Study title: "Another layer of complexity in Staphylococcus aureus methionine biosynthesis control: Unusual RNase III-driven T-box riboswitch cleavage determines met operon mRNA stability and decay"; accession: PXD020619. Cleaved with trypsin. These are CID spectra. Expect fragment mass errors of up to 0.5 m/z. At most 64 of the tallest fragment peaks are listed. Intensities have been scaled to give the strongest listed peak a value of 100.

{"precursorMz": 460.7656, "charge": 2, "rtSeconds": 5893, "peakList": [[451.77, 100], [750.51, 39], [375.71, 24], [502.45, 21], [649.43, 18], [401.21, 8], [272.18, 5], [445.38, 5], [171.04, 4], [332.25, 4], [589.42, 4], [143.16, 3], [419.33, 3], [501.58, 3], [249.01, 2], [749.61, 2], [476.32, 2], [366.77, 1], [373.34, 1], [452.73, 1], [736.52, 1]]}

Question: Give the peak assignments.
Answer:
332.25	y2 +FR(+10)
445.38	y3 +L
502.45	y4 +G
649.43	y5 +F
750.51	y6 +T
375.71	y6++
272.18	b3 +GIT
419.33	b4 +F
476.32	b5 +G
589.42	b6 +L
736.52	b7 +F
401.21	b4-H2O
143.16	a2
451.77	prec-H2O++

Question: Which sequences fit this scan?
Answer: GITFGLFR(+10) (0.99)

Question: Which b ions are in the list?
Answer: b3, b4, b5, b6 and b7.